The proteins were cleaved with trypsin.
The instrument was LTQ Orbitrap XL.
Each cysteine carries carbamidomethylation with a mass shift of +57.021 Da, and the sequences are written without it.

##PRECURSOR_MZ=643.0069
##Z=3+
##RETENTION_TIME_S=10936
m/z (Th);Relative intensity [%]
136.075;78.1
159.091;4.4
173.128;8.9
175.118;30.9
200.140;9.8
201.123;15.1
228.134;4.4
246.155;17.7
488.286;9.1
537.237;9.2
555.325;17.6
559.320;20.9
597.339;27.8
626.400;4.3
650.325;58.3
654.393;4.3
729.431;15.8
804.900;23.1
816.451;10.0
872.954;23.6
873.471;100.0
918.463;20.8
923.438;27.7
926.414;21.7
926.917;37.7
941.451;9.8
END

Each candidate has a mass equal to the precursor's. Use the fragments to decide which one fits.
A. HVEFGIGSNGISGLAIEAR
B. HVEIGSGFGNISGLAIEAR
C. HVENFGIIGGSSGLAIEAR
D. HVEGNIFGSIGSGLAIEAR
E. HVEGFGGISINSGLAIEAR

D, peptide HVEGNIFGSIGSGLAIEAR. How many b and y ions match? 7 for A, 6 for B, 6 for C, 10 for D and 6 for E.

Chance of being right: 0.99
Peak identities:
- 175.118: y1
- 246.155: y2
- 488.286: y4
- 559.320: y5
- 729.431: y7
- 816.451: y8
- 873.471: y9
- 537.237: b5
- 650.325: b6
- 941.451: b9
- 654.393: y6-18
- 923.438: b9-18
- 173.128: int(SI-28)
- 200.140: int(NI-28)
- 201.123: int(SI)
- 228.134: int(NI)